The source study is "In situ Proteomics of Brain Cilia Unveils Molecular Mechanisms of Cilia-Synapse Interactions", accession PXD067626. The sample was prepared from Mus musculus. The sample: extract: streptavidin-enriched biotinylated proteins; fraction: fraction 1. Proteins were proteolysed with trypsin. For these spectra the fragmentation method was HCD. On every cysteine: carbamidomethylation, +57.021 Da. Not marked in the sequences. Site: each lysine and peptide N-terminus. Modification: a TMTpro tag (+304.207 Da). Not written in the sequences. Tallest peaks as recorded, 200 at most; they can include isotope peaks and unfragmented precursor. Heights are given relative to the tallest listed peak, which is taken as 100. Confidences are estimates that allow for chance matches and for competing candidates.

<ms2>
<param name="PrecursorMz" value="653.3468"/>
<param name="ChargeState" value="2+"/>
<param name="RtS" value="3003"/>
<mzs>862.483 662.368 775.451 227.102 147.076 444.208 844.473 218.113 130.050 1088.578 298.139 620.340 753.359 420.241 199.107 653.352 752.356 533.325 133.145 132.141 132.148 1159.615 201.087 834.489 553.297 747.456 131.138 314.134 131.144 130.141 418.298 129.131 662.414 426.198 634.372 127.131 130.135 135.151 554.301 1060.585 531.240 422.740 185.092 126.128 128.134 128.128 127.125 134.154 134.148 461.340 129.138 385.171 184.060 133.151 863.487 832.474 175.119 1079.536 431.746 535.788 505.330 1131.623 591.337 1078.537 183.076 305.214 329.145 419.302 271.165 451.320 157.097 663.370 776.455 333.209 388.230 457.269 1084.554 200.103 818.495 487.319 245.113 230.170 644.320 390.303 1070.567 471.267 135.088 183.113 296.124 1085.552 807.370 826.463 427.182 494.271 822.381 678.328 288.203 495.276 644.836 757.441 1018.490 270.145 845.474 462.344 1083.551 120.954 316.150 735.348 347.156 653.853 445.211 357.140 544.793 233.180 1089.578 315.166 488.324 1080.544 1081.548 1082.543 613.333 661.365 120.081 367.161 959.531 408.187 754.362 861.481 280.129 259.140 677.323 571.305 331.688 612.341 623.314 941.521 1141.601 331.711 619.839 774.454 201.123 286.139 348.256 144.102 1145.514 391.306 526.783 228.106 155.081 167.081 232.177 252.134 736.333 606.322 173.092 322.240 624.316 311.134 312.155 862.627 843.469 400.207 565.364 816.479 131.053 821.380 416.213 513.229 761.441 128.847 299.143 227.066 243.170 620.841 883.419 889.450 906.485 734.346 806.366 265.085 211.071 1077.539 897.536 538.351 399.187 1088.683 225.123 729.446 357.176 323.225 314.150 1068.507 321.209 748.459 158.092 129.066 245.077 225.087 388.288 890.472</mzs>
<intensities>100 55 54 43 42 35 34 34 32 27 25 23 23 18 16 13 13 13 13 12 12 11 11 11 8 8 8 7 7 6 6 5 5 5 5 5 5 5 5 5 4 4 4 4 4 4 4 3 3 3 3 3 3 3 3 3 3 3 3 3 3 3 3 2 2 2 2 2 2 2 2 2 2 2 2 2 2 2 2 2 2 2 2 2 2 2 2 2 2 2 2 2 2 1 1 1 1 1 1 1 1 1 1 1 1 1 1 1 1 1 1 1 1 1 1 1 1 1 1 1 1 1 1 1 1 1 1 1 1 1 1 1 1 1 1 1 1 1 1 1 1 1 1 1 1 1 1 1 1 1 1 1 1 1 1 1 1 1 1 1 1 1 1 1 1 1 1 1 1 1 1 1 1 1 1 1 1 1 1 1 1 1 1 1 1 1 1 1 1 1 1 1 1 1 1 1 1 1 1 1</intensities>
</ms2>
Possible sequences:
1. DIELSPEAQ: 0.99
PTMs: only the fixed ones; Chemical formula: C50[13C]7H93N11[15N]2O21; Error: +0.5 ppm; Matched intensity: 74%; Source protein: Monofunctional C1-tetrahydrofolate synthase, mitochondrial (Mthfd1l, Q3V3R1); Precursor neutral mass: 1304.679 Da; Cleavage: one end was not made by the enzyme
Peak annotations: 147.076 -> y1, 218.113 -> y2, 347.156 -> y3, 444.208 -> y4, 531.240 -> y5, 644.320 -> y6, 420.241 -> b1, 533.325 -> b2, 662.368 -> b3, 775.451 -> b4, 862.483 -> b5, 959.531 -> b6, 1088.578 -> b7, 1159.615 -> b8, 129.066 -> y1-H2O, 200.103 -> y2-H2O, 201.087 -> y2-NH3, 329.145 -> y3-H2O, 426.198 -> y4-H2O, 427.182 -> y4-NH3, 513.229 -> y5-H2O, 757.441 -> b4-H2O, 844.473 -> b5-H2O, 941.521 -> b6-H2O, 1070.567 -> b7-H2O, 1141.601 -> b8-H2O, 505.330 -> a2, 634.372 -> a3, 747.456 -> a4, 834.489 -> a5, 1060.585 -> a7, 1131.623 -> a8, 644.836 -> p-NH3++, 157.097 -> internal-SP-CO, 167.081 -> internal-SP-H2O, 183.113 -> internal-LS-H2O, 185.092 -> internal-SP, 199.107 -> internal-PE-CO, 201.123 -> internal-LS, 227.102 -> internal-PE, 280.129 -> internal-PEA-H2O, 296.124 -> internal-SPE-H2O, 298.139 -> internal-PEA, 314.134 -> internal-SPE, 385.171 -> internal-SPEA, 305.214 -> cleaved tag, 126.128 -> reporter ion, 127.125 -> reporter ion, 127.131 -> reporter ion, 128.128 -> reporter ion, 128.134 -> reporter ion, 129.131 -> reporter ion, 129.138 -> reporter ion, 130.135 -> reporter ion, 130.141 -> reporter ion, 131.138 -> reporter ion, 131.144 -> reporter ion, 132.141 -> reporter ion, 132.148 -> reporter ion, 133.145 -> reporter ion, 133.151 -> reporter ion, 134.148 -> reporter ion, 134.154 -> reporter ion, 135.151 -> reporter ion, 228.106 -> internal-PE iso1, 299.143 -> internal-PEA iso1, 445.211 -> y4 iso1, 663.370 -> b3 iso1, 748.459 -> a4 iso1, 776.455 -> b4 iso1, 845.474 -> b5-H2O iso1, 863.487 -> b5 iso1, 1089.578 -> b7 iso1